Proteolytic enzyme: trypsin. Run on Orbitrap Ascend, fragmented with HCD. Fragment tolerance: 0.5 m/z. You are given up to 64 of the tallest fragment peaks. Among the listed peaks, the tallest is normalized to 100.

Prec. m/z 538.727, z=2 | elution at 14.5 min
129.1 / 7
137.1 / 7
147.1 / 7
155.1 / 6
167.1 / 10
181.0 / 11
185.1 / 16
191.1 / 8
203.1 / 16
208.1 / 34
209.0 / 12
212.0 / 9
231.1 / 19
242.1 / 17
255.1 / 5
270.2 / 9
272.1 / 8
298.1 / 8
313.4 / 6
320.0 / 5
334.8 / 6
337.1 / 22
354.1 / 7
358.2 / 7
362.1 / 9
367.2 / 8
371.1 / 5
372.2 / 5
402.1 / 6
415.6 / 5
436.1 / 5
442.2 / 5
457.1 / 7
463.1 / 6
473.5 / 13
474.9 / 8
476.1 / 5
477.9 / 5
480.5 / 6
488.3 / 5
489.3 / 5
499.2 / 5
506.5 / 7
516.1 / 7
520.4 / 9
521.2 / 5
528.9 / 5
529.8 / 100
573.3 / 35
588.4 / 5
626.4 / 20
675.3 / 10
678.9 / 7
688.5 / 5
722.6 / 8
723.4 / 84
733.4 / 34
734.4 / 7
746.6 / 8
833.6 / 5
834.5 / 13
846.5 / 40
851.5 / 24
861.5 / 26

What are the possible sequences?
{"TELC(cam)GNC(cam)GR(+10)": 0.99}

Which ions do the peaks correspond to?
y1 185.1 | y2 242.1 | y3 402.1 | y5 573.3 | y6 733.4 | y6^2 367.2 | y7 846.5 | b2 231.1 | b6 675.3 | y1-H2O 167.1 | y4-NH3 499.2 | a2 203.1 | parent-H2O^2 529.8 | y6+i 734.4

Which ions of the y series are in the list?
y1, y2, y3, y5, y6 and y7.